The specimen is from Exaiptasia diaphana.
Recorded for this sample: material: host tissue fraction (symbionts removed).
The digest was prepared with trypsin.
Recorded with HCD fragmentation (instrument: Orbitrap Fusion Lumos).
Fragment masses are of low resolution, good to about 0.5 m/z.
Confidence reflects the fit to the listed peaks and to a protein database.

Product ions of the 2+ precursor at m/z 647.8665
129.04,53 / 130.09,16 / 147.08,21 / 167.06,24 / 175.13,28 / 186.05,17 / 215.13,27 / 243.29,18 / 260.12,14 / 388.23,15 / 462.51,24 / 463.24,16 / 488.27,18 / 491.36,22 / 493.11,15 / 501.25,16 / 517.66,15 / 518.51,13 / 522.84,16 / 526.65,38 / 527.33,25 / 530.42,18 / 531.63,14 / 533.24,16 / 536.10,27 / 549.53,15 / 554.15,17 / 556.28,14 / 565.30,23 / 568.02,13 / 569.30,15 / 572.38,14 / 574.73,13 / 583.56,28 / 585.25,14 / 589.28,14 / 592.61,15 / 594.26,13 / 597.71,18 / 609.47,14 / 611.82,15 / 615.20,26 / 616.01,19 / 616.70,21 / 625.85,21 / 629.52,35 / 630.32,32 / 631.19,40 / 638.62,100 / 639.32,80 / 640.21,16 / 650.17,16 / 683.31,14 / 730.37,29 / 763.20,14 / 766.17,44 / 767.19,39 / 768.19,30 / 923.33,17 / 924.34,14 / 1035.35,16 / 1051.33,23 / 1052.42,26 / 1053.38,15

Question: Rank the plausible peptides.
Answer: {"ELAGH[+57.0215]VTNLKR": 0.90}

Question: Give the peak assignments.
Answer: 175.13: y1; 215.13: a2; 491.36: y8++; 526.65: y9++; 530.42: y4; 565.30: b5; 583.56: y10++; 631.19: y5; 638.62: prec-H2O++; 730.37: y6; 1052.42: y9; 1053.38: y9 M+1

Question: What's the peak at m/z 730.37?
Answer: m/z 730.37 is assigned as y6, that is, the last 6 residues (VTNLKR), charge 1+.